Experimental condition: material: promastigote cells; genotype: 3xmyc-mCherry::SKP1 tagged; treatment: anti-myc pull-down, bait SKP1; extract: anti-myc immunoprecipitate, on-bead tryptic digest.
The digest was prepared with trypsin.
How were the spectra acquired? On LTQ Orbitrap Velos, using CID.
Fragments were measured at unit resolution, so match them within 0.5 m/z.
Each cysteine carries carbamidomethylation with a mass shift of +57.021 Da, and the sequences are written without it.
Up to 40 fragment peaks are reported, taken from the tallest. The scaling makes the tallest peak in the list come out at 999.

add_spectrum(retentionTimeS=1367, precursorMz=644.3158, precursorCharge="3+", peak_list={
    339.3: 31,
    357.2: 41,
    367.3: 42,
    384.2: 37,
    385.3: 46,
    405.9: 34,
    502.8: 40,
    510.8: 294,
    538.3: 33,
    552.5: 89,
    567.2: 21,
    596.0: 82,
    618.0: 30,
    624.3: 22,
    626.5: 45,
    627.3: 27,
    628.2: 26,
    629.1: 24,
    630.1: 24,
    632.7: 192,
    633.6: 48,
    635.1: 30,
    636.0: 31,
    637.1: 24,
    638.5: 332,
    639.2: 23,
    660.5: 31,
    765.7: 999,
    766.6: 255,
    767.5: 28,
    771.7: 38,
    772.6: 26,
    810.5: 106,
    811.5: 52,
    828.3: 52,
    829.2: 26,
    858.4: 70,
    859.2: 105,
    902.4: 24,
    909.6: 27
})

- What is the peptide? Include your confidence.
  QSSVPLEGEGHPEVFYR [0.99]

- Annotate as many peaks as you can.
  [(765.7, "y13^2+"), (638.5, "prec-H2O^3+"), (510.8, "y13^3+"), (810.5, "y6"), (552.5, "b11-H2O^2+"), (596.0, "y10^2+"), (858.4, "y15^2+"), (811.5, "y6 isotope"), (502.8, "y8^2+"), (384.2, "b4-H2O"), (660.5, "y11^2+")]

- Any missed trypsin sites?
  No, none.

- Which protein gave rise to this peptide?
  Sodium stibogluconate resistance protein, putative (LinJ_31_3400, A4I6I2), residues 44 to 60 (not unique: other genes encoding it, 5).

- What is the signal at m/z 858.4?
  It is y15^2+ at m/z 858.4: the last 15 residues (SVPLEGEGHPEVFYR), charge 2+.